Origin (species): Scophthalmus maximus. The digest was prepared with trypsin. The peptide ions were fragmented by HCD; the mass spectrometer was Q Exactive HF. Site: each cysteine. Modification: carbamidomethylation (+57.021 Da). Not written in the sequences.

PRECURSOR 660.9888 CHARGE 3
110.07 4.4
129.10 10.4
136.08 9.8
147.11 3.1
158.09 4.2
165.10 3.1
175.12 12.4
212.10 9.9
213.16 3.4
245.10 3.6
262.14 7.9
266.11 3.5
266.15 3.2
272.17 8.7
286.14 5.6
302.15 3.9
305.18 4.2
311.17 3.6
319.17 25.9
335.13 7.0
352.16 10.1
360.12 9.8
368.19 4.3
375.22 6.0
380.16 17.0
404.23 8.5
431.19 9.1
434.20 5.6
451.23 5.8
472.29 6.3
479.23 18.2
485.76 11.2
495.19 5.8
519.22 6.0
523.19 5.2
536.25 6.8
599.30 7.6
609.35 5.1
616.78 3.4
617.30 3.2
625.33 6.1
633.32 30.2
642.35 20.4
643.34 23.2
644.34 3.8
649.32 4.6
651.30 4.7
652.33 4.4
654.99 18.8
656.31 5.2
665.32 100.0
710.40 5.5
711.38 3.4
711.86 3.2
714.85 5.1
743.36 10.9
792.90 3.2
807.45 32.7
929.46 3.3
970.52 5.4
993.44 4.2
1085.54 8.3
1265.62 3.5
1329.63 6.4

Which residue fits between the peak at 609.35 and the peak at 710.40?
Observed 101.05, residue mass 101.05, matched to threonine (T).

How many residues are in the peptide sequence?
18 residues.

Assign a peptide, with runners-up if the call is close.
QGPNVGVPM[Oxidation]DYPTHTVPR, confident

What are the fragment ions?
665.32: y11^2; 807.45: y7; 633.32: y11-CH4SO^2; 654.99: p-H2O^3; 479.23: b5-NH3; 380.16: b4-NH3; 175.12: y1; 485.76: y8^2; 743.36: y13^2; 212.10: internal-PN; 136.08: Imm-Y; 360.12: internal-PM[Oxidation]D; 272.17: y2; 404.23: y7^2; 1085.54: y9; 599.30: y16^3; 536.25: b6-NH3; 1329.63: y11; 472.29: y4; 710.40: y6; 970.52: y8; 656.31: y11-H2O^2; 523.19: internal-PM[Oxidation]DY; 714.85: y12^2; 609.35: y5; 652.33: b7; 110.07: Imm-H; 368.19: internal-GPNV; 305.18: y5^2; 993.44: b10-H2O; 158.09: a2; 245.10: internal-PM[Oxidation]; 311.17: internal-PNV; 266.11: b3-NH3; 1265.62: y11-CH4SO; 616.78: y10^2; 792.90: y14^2